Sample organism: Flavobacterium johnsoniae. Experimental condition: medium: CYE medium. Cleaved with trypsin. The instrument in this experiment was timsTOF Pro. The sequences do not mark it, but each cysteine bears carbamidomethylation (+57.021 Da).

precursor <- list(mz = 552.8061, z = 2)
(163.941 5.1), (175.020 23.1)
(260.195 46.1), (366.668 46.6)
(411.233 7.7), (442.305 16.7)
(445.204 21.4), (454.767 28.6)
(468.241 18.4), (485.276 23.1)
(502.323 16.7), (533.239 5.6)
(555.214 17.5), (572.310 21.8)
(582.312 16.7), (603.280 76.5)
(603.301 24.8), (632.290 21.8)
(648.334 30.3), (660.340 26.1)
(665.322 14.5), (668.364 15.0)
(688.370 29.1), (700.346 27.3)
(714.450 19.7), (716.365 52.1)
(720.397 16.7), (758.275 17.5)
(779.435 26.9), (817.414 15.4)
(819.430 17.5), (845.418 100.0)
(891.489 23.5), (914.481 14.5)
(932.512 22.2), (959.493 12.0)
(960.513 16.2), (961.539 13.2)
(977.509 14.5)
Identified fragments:
m/z 260.195: y2
m/z 502.323: y4
m/z 891.489: y7
m/z 603.280: b5
m/z 716.365: b6
m/z 845.418: b7
m/z 688.370: a6
m/z 817.414: a7
m/z 582.312: internal-PEIEL
Candidate: GRYPEIELK
Confidence in the match: 90%
Formula: C50H81N13O15
Intensity explained: 39%
Backbone bonds with an ion: 4 of 8